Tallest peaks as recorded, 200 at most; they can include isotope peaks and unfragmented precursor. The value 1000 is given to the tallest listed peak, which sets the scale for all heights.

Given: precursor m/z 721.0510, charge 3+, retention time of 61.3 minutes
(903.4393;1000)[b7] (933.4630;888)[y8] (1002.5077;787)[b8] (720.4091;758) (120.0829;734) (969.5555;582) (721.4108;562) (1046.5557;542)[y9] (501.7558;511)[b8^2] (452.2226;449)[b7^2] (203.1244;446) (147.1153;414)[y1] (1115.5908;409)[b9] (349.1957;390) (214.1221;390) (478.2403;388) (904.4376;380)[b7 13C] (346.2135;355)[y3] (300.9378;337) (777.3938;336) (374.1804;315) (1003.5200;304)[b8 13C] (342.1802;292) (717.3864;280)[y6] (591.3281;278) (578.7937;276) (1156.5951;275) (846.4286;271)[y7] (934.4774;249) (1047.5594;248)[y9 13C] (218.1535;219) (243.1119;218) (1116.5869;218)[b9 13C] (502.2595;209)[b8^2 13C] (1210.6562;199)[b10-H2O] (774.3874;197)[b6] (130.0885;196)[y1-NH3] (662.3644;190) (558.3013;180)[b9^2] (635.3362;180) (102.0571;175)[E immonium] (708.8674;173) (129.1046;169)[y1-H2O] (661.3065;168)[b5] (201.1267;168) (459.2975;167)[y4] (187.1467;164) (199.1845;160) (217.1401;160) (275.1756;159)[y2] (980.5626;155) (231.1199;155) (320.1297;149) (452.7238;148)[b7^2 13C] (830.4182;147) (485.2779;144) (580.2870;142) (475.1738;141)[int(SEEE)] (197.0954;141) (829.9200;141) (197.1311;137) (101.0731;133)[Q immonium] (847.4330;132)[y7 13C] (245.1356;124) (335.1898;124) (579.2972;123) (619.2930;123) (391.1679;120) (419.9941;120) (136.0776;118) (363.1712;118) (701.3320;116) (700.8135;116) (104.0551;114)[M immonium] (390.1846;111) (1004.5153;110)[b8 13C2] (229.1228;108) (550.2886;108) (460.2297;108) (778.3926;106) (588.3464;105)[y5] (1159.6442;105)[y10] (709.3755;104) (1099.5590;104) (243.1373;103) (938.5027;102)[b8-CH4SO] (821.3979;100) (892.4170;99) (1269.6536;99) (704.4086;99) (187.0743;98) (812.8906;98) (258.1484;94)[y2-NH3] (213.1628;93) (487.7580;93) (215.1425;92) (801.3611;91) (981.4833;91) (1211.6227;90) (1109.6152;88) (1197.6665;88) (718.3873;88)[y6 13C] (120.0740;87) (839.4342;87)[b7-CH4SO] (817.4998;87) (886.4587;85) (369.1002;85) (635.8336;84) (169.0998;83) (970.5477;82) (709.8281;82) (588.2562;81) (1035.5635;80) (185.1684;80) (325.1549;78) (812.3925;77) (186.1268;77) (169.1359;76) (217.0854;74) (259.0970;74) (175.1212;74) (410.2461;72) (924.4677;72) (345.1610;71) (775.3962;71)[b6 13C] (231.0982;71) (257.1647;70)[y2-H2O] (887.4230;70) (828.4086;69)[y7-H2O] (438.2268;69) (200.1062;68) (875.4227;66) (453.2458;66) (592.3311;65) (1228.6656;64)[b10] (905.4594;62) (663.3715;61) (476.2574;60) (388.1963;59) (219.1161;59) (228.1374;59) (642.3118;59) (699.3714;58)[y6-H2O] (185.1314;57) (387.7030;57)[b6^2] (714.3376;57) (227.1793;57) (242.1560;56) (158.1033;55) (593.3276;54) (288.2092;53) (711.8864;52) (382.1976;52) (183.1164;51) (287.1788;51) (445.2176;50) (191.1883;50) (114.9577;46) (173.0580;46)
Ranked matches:
#1 M(ox)REDILEVLISEEEIAQK (99%)
Chemical formula: C92H157N23O34S
Calculated mass: 2160.0984 Da
Share of listed intensity explained: 40%
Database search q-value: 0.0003
Species: Brochothrix thermosphacta
Observed mass: 2160.131 Da

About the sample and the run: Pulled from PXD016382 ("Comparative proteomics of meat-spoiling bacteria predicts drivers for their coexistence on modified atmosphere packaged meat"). Recorded for this sample: material: bacterial cells; medium: meat simulation medium; time: exponential growth phase. enzyme=trypsin. Setup: Q Exactive HF-X, HCD.